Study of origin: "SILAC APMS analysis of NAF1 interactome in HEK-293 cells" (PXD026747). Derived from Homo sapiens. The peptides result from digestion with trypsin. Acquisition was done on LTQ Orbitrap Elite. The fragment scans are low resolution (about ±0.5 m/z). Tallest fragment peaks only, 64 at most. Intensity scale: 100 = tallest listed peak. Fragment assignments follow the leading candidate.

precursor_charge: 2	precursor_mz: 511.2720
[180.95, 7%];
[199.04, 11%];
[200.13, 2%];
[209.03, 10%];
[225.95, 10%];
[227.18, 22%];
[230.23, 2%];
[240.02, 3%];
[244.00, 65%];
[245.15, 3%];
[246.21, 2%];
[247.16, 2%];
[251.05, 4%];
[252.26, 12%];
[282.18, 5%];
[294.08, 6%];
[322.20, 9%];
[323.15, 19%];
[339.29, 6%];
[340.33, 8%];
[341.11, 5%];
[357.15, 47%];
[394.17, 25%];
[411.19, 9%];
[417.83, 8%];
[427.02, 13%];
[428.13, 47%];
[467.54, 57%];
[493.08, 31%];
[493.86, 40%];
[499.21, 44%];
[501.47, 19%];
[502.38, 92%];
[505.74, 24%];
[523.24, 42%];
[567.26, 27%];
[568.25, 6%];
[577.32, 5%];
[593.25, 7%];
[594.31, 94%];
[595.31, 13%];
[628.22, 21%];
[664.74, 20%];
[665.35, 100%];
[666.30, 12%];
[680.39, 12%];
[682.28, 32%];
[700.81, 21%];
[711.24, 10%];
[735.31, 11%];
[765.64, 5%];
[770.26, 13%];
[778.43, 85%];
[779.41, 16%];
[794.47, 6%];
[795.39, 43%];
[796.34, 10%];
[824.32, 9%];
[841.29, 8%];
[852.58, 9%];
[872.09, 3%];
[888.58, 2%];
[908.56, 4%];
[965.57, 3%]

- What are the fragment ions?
  180.95: y1 +R(+6.02) | 252.26: y2 +A | 323.15: y3 +A | 394.17: y4 +A | 523.24: y5 +E | 594.31: y6 +A | 665.35: y7 +A | 778.43: y8 +L | 244.00: b2 +DQ | 357.15: b3 +L | 428.13: b4 +A | 499.21: b5 +A | 628.22: b6 +E | 770.26: b8 +AA | 841.29: b9 +A | 577.32: y6-NH3 | 888.58: y9-H2O | 225.95: b2-H2O | 411.19: b4-NH3 | 682.28: b7-NH3 | 824.32: b9-NH3 | 502.38: precursor-H2O^2+ | 595.31: y6 M+1 | 666.30: y7 M+1 | 779.41: y8 M+1

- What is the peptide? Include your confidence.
  DQLAAEAAAR(+6.02)
ID confidence: 99%

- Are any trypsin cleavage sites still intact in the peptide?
  None.